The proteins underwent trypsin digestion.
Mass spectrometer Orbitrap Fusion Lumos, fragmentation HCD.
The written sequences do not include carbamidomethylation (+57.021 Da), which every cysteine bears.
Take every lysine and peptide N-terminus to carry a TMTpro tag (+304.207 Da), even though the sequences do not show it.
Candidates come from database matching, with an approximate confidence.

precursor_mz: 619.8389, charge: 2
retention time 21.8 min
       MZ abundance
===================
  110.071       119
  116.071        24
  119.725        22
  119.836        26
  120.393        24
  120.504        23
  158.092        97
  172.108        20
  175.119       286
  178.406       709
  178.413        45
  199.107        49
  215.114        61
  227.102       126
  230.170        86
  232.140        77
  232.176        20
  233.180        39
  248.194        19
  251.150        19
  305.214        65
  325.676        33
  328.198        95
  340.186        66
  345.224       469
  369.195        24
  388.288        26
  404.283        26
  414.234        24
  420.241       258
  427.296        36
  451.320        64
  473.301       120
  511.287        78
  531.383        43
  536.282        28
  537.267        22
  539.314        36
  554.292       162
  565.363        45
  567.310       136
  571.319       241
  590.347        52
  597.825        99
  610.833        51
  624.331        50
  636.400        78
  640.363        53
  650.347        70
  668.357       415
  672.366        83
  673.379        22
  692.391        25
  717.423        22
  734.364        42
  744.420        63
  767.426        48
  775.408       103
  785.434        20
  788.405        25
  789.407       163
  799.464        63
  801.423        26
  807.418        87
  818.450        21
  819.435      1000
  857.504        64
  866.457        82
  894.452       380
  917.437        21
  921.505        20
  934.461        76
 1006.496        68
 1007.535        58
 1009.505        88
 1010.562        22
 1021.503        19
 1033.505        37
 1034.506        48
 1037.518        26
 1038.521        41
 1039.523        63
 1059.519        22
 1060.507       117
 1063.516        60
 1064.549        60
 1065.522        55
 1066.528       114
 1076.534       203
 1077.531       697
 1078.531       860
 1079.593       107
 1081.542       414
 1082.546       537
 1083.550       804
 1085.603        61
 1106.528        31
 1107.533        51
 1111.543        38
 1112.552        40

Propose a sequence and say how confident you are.
- DFTPELGR (99%)

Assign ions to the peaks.
y7	819.44
y3	345.22
b3	668.36
b5	894.45
y1	175.12
b1	420.24
y5	571.32
y5-NH3	554.29
b2	567.31
y1-NH3	158.09
y3-NH3	328.20
y6	672.37
a5	866.46
y2	232.14
b3-H2O	650.35
int. PEL	340.19
whole tag	305.21
y2-NH3	215.11
b7	1064.55
b6	1007.54
a3	640.36
prec-H2O^2	610.83
a2	539.31
y7-H2O	801.42

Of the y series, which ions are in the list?
y1, y2, y3, y5, y6 and y7.

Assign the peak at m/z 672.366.
That peak, m/z 672.366, is y6: the last 6 residues (TPELGR), charge 1+.

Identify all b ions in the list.
b1, b2, b3, b5, b6 and b7.